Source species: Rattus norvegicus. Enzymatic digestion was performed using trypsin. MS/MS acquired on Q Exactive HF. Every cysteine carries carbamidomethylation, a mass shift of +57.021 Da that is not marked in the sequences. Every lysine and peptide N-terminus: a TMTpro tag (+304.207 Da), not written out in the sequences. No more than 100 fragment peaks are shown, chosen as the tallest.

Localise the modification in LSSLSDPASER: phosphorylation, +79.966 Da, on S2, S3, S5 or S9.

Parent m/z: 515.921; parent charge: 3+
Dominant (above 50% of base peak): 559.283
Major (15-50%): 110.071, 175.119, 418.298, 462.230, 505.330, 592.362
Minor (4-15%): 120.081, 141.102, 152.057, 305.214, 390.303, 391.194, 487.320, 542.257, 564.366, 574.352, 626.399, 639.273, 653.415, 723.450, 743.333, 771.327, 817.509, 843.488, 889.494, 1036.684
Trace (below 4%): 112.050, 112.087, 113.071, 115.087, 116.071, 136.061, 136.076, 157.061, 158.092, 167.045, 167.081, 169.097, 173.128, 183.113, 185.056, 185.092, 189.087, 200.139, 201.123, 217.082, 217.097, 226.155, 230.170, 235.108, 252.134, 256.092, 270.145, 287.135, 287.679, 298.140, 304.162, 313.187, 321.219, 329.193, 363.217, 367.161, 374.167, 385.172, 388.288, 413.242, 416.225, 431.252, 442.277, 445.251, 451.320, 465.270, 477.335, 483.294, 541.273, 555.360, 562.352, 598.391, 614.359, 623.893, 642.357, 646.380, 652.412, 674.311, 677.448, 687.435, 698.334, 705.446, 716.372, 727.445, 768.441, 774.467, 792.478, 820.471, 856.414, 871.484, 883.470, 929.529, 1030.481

The fragment evidence, b3 at 592.362 and b4 at 705.446, agrees with S5 but not with S3. Judged by b2 at 505.330, b3 at 592.362 and b4 at 705.446, the fit is to S5 and not to S2. y3 at 391.194, y4 at 462.230 and y5 at 559.283 can be explained by S5 but not by S9. LSSLS(+79.97)DPASER, modified at S5.

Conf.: 99%
Interpreted peaks: imm R-NH3 112.087, PA-CO internal 141.102, y1-NH3 158.092, PA internal 169.097, SL-CO internal 173.128, y1 175.119, SL-H2O internal 183.113, SE-CO internal 189.087, SL internal 201.123, SE internal 217.082, y2-NH3 287.135, y2 304.162, whole tag 305.214, y3-NH3 374.167, PASE internal 385.172, a1 390.303, y3 391.194, b1 418.298, y4 462.230, a2 477.335, b2-H2O 487.320, b2 505.330, y5-H2O 541.273, y5-NH3 542.257, y5 559.283, a3 564.366, b3-H2O 574.352, b3 592.362, y6 674.311, a4 677.448, b4-H2O 687.435, b4 705.446, y7-H3PO4 743.333, b5-H3PO4 774.467, y8-H3PO4 856.414, b6-H3PO4 889.494, y10-H3PO4 1030.481